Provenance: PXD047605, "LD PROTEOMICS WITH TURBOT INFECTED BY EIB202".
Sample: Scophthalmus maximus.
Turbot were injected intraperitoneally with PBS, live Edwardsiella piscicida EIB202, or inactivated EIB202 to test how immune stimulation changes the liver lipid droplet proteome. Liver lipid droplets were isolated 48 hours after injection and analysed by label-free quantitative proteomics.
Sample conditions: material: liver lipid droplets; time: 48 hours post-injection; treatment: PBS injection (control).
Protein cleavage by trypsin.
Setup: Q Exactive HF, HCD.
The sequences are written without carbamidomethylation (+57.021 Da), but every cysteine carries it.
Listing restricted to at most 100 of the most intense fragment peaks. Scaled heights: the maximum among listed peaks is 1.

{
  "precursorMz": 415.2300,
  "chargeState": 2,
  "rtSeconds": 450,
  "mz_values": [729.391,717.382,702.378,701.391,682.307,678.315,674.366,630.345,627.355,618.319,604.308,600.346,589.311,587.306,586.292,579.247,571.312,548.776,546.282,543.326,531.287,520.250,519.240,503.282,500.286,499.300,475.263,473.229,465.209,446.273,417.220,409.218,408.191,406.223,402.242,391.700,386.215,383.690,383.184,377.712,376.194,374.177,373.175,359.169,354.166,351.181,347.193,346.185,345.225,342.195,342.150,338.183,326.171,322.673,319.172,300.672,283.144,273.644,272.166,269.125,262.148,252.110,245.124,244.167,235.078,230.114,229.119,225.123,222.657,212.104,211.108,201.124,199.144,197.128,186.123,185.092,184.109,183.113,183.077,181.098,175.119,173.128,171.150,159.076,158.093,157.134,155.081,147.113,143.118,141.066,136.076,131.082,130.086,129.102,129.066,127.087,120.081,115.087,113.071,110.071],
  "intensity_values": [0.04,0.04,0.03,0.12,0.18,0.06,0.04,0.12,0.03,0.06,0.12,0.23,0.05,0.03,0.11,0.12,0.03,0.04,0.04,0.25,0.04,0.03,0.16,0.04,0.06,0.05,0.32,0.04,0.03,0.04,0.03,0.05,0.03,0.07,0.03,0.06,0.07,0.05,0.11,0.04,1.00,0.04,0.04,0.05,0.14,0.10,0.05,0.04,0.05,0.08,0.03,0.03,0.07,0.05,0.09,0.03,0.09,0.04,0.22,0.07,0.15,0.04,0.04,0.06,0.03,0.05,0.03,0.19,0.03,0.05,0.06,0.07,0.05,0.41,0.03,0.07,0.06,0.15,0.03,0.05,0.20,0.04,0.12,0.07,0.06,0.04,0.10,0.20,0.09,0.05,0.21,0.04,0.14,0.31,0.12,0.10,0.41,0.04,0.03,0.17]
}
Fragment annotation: b2 (129.066); y1-NH3 (158.093); y1 (175.119); b3-H2O (212.104); b3 (230.114); b4-H2O (269.125); y5 2+ (272.166); y7-H2O 2+ (342.195); y3 (345.225); y8-H2O 2+ (377.712); p-H2O 2+ (406.223); y4 (446.273); y5 (543.326); y6 (600.346); y7 (701.391)
Plausible peptides: {"GATGPTGLR": "99%"}
Calculated monoisotopic mass: 828.4454 Da; Precursor mass error: +0.1 ppm; Share of listed intensity explained: 17%; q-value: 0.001; Precursor neutral mass: 828.445 Da; Order taken from the database: G1-A2, G7-L8